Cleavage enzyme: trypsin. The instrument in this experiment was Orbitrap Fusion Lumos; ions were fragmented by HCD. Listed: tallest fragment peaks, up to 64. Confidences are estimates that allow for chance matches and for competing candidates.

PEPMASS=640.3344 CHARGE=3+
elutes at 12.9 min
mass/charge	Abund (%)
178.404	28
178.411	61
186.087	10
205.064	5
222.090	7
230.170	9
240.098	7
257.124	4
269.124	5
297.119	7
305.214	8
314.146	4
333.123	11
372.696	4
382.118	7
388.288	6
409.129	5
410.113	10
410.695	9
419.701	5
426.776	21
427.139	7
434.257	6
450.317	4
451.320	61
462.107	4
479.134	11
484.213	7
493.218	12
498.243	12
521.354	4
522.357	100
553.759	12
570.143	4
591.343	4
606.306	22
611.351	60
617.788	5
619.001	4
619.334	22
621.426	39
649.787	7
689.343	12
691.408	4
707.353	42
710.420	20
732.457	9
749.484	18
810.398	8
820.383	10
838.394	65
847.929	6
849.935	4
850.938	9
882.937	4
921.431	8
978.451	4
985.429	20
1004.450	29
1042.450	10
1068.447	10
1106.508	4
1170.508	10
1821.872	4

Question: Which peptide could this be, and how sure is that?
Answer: (+304.21)-EGDTMM(+15.99)GQQVAK(+304.21)
Match confidence: 99%

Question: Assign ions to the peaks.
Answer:
ion	m/z
internal-GQ	186.087
internal-M(+15.99)G	205.064
internal-QQ	257.124
tag ion	305.214
internal-GQQ	314.146
internal-M(+15.99)GQ	333.123
b1	434.257
y1	451.320
y2	522.357
b3	606.306
prec-CH4SO 3+	619.001
y3	621.426
b4-H2O	689.343
b4	707.353
y4-NH3	732.457
y4	749.484
a5	810.398
b5-H2O	820.383
b5	838.394
b6-CH4SO	921.431
b7-CH4SO	978.451
b6	985.429
b7	1042.450
b8-CH4SO	1106.508
b8	1170.508

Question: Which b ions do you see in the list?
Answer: b1, b3, b4, b5, b6, b7 and b8.